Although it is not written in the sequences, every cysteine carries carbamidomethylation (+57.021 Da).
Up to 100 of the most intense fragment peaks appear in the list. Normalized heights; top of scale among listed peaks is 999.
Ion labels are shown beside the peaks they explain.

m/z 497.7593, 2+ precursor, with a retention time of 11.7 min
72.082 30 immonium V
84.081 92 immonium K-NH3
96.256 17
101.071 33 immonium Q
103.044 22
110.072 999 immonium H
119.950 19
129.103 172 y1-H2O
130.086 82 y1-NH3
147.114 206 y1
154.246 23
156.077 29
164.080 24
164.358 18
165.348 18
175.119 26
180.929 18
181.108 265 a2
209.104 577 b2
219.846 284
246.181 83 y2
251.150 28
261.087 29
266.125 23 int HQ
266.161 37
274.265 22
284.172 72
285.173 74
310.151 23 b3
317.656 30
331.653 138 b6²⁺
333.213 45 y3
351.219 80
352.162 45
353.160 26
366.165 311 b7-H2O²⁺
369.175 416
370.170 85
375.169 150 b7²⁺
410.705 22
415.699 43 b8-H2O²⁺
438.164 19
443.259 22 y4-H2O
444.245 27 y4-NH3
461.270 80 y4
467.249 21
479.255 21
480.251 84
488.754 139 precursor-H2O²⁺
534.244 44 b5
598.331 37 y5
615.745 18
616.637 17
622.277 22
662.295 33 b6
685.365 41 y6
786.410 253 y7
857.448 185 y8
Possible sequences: {"HATSHQSVK": "99%"}
Modified residues: none | Chemical formula: C41H67N15O14 | Calculated monoisotopic mass: 993.4992 Da | Error: +4.9 ppm | Share of listed intensity explained: 71% | Cleavages seen: 8 of 8 | Taxon: Drosophila melanogaster | Order not fixed by the main ion series: none

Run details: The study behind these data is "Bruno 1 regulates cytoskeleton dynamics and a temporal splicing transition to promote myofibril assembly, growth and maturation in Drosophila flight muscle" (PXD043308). Source species: Drosophila melanogaster. Protease used: trypsin. Peptides were fragmented with HCD and the spectra were recorded on Q Exactive HF.